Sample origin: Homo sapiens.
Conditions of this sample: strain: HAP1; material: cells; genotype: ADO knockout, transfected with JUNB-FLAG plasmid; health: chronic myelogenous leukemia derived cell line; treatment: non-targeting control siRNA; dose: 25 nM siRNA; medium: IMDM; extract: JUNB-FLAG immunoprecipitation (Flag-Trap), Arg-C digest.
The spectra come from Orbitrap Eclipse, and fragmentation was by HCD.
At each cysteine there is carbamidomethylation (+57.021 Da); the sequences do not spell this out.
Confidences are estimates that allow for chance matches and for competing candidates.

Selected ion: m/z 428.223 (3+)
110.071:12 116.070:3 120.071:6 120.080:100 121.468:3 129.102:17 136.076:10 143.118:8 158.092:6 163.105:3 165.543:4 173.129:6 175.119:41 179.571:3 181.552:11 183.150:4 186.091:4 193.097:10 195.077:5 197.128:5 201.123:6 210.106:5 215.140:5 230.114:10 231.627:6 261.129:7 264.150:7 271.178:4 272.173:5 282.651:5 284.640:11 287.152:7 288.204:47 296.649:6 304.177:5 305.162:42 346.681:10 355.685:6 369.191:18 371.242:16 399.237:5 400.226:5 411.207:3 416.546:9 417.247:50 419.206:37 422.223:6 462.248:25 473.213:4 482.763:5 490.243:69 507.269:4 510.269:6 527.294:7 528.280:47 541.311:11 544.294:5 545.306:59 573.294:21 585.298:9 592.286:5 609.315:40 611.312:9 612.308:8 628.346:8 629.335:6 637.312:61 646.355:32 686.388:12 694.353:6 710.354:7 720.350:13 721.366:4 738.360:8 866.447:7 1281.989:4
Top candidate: FRDAFTQELR - 99%
PTMs: none; Bond coverage: 8 of 9; Source protein: Protein NCBP2AS2 (NCBP2AS2, Q69YL0); Position in protein: 69-78; Organism: Homo sapiens
Labelled peaks: 120.080 (imm. F) | 490.243 (b4+) | 637.312 (b5+) | 545.306 (y4+) | 417.247 (y3+) | 528.280 (y4-NH3+) | 288.204 (y2+) | 175.119 (y1+) | 609.315 (a5+) | 419.206 (b3+) | 646.355 (y5+) | 462.248 (a4+) | 720.350 (b6-H2O+) | 230.114 (int TQ) | 628.346 (y5-H2O+) | 738.360 (b6+) | 264.150 (y4-H2O++) | 287.152 (b2-NH3+) | 527.294 (y4-H2O+) | 158.092 (y1-NH3+) | 422.223 (p-H2O+++) | 210.106 (b3++) | 399.237 (y3-H2O+) | 304.177 (b2+) | 473.213 (b4-NH3+) | 271.178 (y2-NH3+)